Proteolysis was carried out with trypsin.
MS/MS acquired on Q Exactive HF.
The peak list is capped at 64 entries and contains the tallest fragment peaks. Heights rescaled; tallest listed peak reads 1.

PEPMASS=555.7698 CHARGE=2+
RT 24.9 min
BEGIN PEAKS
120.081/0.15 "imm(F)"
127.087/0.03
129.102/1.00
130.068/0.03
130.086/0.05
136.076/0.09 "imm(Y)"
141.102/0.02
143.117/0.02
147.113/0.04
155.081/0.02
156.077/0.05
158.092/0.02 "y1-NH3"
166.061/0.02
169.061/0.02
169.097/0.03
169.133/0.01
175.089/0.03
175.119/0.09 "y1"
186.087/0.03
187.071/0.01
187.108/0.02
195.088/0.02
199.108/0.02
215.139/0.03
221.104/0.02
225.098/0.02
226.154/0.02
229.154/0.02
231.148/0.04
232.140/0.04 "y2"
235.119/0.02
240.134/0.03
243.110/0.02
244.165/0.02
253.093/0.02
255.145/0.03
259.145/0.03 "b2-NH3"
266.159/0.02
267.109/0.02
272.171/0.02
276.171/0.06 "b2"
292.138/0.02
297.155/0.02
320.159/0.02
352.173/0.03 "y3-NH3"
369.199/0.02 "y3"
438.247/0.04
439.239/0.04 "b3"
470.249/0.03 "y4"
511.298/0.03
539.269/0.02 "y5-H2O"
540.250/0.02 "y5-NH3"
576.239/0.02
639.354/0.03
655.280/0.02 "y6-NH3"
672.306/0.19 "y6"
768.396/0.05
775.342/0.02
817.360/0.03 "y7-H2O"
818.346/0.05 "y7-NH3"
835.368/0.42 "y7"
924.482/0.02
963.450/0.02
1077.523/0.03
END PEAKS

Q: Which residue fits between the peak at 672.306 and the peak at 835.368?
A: The match is tyrosine (Y): gap 163.062, residue mass 163.063.

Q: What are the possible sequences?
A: FKYDSTHGR (confidence 99%)